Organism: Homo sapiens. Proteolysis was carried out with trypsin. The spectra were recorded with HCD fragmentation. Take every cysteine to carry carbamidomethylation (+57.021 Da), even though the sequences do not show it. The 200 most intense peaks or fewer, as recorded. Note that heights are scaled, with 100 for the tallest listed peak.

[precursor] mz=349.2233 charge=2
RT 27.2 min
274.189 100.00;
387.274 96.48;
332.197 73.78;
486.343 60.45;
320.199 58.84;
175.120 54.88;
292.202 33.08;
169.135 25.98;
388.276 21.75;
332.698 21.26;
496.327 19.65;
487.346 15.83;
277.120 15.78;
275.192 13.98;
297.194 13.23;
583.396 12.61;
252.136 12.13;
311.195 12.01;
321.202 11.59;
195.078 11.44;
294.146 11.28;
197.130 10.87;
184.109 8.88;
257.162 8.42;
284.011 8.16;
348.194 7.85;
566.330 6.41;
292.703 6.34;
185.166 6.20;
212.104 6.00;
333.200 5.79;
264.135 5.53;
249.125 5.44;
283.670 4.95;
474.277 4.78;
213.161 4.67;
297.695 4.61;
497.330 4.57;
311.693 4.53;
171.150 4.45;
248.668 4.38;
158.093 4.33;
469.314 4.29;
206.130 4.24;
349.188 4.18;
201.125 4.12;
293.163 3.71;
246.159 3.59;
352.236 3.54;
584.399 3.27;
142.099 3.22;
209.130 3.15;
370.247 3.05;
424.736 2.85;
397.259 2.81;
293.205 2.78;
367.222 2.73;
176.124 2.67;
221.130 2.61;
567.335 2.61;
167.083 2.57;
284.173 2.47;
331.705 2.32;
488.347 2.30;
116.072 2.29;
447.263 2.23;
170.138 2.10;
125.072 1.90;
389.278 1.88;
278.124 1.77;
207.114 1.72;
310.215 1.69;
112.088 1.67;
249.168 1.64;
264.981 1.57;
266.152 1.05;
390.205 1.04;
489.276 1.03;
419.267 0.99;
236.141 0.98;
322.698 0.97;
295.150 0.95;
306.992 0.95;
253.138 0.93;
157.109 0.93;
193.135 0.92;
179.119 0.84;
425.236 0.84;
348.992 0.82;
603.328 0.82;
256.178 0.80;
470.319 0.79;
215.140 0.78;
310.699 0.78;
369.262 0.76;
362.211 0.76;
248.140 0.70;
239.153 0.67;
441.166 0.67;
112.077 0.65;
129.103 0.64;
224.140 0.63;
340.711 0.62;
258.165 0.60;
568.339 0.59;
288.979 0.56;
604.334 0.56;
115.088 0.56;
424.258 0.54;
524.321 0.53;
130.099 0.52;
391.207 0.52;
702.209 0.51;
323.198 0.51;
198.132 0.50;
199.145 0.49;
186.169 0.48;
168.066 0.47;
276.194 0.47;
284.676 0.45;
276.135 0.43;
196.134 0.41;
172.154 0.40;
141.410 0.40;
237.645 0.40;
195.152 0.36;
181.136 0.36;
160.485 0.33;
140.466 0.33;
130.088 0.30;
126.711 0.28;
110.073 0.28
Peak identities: y1 +R = 175.120 | y2 +V = 274.189 | y3 +L = 387.274 | y4 +V = 486.343 | y5 +P = 583.396 | y5++ = 292.202 | b2 +NP = 212.104 | b4 +VL = 424.258 | y1-H2O = 157.109 | y1-NH3 = 158.093 | y2-H2O = 256.178 | y2-NH3 = 257.162 | y3-H2O = 369.262 | y3-NH3 = 370.247 | y4-NH3 = 469.314 | b2-NH3 = 195.078 | b3-H2O = 293.163 | b3-NH3 = 294.146 | a2 = 184.109 | precursor-NH3++ = 340.711 | internal PV-CO = 169.135 | internal VL-CO = 185.166 | internal PV = 197.130 | internal VL = 213.161 | internal PVL = 310.215 | immonium R-NH3 = 112.088 | internal PV-CO isotope = 170.138 | y1 isotope = 176.124 | internal VL-CO isotope = 186.169 | internal PV isotope = 198.132 | y2-NH3 isotope = 258.165 | y2 isotope = 275.192 | y2 2nd isotope = 276.194 | y5++ isotope = 292.703 | y5++ 2nd isotope = 293.205 | b3-NH3 isotope = 295.150 | y3 isotope = 388.276 | y3 2nd isotope = 389.278 | y4-NH3 isotope = 470.319 | y4 isotope = 487.346 | y4 2nd isotope = 488.347 | y5 isotope = 584.399
Proposed peptide: NPVLVR, probability 99%
Modified residues: none | Elemental formula: C31H56N10O8 | Monoisotopic mass: 696.4283 Da | Precursor mass error: +5.4 ppm | Order not fixed by the main ion series: none